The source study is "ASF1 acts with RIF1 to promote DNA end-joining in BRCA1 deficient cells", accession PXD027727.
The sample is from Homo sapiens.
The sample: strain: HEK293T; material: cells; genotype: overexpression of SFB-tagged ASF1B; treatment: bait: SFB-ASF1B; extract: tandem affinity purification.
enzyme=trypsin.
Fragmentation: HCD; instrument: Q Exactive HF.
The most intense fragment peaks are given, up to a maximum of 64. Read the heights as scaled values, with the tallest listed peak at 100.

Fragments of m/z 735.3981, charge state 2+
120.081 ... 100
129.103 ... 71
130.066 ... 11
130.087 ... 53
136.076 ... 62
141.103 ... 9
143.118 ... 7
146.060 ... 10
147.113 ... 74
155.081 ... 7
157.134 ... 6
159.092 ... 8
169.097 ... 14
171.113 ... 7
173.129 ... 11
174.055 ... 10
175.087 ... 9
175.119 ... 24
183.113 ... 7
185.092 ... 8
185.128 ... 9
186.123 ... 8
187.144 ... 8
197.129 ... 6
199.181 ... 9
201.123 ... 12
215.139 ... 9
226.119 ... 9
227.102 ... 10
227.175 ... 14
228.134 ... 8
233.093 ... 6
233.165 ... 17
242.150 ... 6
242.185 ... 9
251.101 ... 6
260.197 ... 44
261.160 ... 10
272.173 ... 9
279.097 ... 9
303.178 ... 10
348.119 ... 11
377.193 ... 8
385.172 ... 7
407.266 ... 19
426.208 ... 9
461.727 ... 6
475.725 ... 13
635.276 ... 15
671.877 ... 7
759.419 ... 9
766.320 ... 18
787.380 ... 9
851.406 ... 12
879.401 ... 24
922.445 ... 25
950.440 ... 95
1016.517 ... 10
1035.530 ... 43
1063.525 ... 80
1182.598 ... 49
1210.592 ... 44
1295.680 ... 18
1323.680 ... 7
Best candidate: YGREEMLALFLK, secure, 99%
Molecular formula: C68H108N16O18S
Precursor error: +4.6 ppm
Cleavages seen: 8 of 11
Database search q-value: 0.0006
From protein: GRB10-interacting GYF protein 2 (GIGYF2, Q6Y7W6)
Location: 43-54
Protein's organism: Homo sapiens
Residues the ladder does not order: Y1-R3
Labelled peaks:
120.081 ... 100 (immonium F)
129.103 ... 71 (y1-H2O)
130.066 ... 11 (?)
130.087 ... 53 (y1-NH3)
136.076 ... 62 (immonium Y)
141.103 ... 9 (?)
143.118 ... 7 (?)
146.060 ... 10 (?)
147.113 ... 74 (y1)
155.081 ... 7 (?)
157.134 ... 6 (int LA-CO)
159.092 ... 8 (?)
169.097 ... 14 (?)
171.113 ... 7 (?)
173.129 ... 11 (?)
174.055 ... 10 (?)
175.087 ... 9 (?)
175.119 ... 24 (?)
183.113 ... 7 (?)
185.092 ... 8 (?)
185.128 ... 9 (int LA)
186.123 ... 8 (?)
187.144 ... 8 (?)
197.129 ... 6 (?)
199.181 ... 9 (?)
201.123 ... 12 (?)
215.139 ... 9 (?)
226.119 ... 9 (?)
227.102 ... 10 (?)
227.175 ... 14 (?)
228.134 ... 8 (?)
233.093 ... 6 (?)
233.165 ... 17 (int LF-CO)
242.150 ... 6 (?)
242.185 ... 9 (y2-H2O)
251.101 ... 6 (?)
260.197 ... 44 (y2)
261.160 ... 10 (int LF)
272.173 ... 9 (?)
279.097 ... 9 (?)
303.178 ... 10 (?)
348.119 ... 11 (?)
377.193 ... 8 (b3)
385.172 ... 7 (?)
407.266 ... 19 (y3)
426.208 ... 9 (?)
461.727 ... 6 (?)
475.725 ... 13 (b8 2+)
635.276 ... 15 (b5)
671.877 ... 7 (?)
759.419 ... 9 (?)
766.320 ... 18 (b6)
787.380 ... 9 (?)
851.406 ... 12 (a7)
879.401 ... 24 (b7)
922.445 ... 25 (a8)
950.440 ... 95 (b8)
1016.517 ... 10 (?)
1035.530 ... 43 (a9)
1063.525 ... 80 (b9)
1182.598 ... 49 (a10)
1210.592 ... 44 (b10)
1295.680 ... 18 (a11)
1323.680 ... 7 (b11)